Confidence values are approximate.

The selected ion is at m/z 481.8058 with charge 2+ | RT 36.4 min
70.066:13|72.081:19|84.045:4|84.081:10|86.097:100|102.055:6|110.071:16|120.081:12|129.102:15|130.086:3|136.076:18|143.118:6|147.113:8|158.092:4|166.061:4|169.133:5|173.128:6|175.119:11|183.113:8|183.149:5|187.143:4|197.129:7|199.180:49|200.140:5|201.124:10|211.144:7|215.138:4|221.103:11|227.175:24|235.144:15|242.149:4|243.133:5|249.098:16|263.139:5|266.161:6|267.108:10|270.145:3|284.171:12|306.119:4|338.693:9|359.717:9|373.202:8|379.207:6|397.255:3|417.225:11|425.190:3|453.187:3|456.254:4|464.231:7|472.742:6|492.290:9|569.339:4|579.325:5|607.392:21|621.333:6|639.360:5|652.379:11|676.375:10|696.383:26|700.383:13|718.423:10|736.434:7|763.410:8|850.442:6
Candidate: ILEPLLHK
Match probability: 98%
Modified residues: none; Theoretical neutral mass: 961.5961 Da; Precursor mass error: +1.0 ppm; Share of listed intensity explained: 49%; Cleavages seen: 5 of 7; Residues whose order the peaks leave open: P4-L5
Annotated peaks: [(147.11, "y1+"), (284.17, "y2+"), (397.26, "y3+"), (607.39, "y5+"), (736.43, "y6+"), (227.18, "b2+"), (129.10, "y1-H2O+"), (130.09, "y1-NH3+"), (266.16, "y2-H2O+"), (718.42, "y6-H2O+"), (359.72, "y6-H2O++"), (199.18, "a2+"), (183.15, "PL-CO internal"), (211.14, "PL internal"), (215.14, "LE-CO internal"), (243.13, "LE internal"), (70.07, "Imm-P"), (84.05, "Imm-E-H2O"), (84.08, "Imm-K-NH3"), (86.10, "Imm-L/I"), (102.06, "Imm-E"), (110.07, "Imm-H")]

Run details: Protease for the digest: trypsin. The data come from Q Exactive HF.